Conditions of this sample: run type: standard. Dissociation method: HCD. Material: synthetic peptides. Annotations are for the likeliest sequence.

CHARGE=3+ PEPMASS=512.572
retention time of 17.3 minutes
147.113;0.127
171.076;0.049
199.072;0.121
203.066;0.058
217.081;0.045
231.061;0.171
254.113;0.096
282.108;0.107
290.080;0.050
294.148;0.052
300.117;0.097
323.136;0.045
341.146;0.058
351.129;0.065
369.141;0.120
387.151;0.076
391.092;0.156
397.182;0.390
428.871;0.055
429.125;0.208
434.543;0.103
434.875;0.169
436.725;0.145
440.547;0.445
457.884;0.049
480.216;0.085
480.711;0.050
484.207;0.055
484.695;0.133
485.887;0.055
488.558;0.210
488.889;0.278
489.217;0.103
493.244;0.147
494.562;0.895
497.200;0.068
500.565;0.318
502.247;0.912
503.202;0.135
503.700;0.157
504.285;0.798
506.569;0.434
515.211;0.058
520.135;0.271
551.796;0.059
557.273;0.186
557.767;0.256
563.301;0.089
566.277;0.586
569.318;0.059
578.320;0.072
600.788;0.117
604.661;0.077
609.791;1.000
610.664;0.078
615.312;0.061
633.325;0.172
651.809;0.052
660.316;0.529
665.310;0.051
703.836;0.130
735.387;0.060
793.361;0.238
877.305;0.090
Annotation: {"y1": 147.113, "y5": 563.301, "y7": 735.387, "y8 2+": 436.725, "y9 2+": 502.247, "y10 2+": 566.277, "y11 2+": 609.791, "y12 2+": 660.316, "y12 3+": 440.547, "y13 2+": 703.836, "b2": 217.081, "y9-H2O 2+": 493.244, "y10-H2O 2+": 557.273, "y10-NH3 2+": 557.767, "y11-H2O 2+": 600.788, "y12-NH3 2+": 651.809, "b2-H2O": 199.072, "b3-H2O": 300.117, "b4-H2O": 387.151, "b5-H2O": 515.211, "prec-H2O 3+": 506.569, "internal HTAS": 397.182}
Putative peptide: ESTSQMHTASSLEK
ID confidence: firm
Other candidates: none in contention
PTMs: none; Calculated mass: 1534.6933 Da; Explained intensity: 49%